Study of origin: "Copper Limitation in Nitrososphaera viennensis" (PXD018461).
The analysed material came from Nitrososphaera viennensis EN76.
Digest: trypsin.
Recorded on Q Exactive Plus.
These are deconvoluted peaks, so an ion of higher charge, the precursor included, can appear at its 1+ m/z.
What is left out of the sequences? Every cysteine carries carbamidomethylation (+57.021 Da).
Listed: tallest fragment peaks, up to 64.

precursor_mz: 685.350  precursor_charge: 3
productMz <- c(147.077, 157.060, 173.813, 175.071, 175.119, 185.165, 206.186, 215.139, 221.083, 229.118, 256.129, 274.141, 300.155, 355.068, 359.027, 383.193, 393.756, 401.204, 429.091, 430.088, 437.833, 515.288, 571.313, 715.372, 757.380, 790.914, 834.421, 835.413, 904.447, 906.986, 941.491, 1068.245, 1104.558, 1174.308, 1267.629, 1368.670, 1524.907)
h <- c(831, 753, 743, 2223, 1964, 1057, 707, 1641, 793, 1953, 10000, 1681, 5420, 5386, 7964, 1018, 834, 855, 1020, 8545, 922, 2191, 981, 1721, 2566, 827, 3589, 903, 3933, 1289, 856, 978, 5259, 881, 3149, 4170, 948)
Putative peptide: SSVIDAITYSLFGEHMRK, 0.99
Modified residues: none
Calculated mass: 2053.0303 Da
Intensity explained: 54%
Cleavages seen: 9 of 17
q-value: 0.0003
From protein: Putative DNA double-strand break repair Rad50 ATPase (NVIE_016790, A0A060HKE6)
Residues: 36-53
Taxon: Nitrososphaera viennensis
Neutral mass: 2053.028 Da
Peak labels: 256.129 is b3-18; 300.155 is internal IDA; 1104.558 is y9; 1368.670 is y11; 904.447 is y7; 834.421 is y14^2; 1267.629 is y10; 757.380 is y6; 175.071 is b2; 229.118 is internal ID; 274.141 is b3; 215.139 is internal IT; 571.313 is y4; 401.204 is internal DAIT; 147.077 is a2; 157.060 is b2-18